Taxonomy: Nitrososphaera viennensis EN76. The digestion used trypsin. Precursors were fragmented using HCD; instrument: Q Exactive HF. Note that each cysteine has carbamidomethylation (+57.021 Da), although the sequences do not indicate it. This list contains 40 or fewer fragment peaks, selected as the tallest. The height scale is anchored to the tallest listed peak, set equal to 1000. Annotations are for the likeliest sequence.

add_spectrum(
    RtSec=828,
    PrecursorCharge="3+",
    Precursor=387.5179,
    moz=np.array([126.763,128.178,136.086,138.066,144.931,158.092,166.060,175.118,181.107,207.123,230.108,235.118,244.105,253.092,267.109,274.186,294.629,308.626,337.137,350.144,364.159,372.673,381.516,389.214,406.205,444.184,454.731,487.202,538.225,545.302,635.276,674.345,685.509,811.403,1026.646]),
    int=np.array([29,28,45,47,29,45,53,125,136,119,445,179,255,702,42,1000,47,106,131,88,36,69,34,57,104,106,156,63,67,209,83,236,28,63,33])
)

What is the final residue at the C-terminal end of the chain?
Arginine, R.

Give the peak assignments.
ion	m/z
y1	175.118
y2	274.186
y3	389.214
y5	545.302
y6	674.345
y7	811.403
y7^2	406.205
y8^2	454.731
b2	253.092
b3	350.144
b4	487.202
b4^2	244.105
b5^2	308.626
b6^2	337.137
b8^2	444.184
y1-NH3	158.092
precursor-H2O^3	381.516
int(PH-CO)	207.123
int(PH)	235.118
int(HE)	267.109
int(PHE)	364.159
int(PHEGVD)	635.276

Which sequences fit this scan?
HDPHEGVDVR
ID confidence: very high, 99%

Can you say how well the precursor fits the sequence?
Against the calculated m/z of 387.5196, the error is -4.4 ppm.

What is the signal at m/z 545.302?
At m/z 545.302 the ion is y5, which denotes the last 5 residues (GVDVR), charge 1+.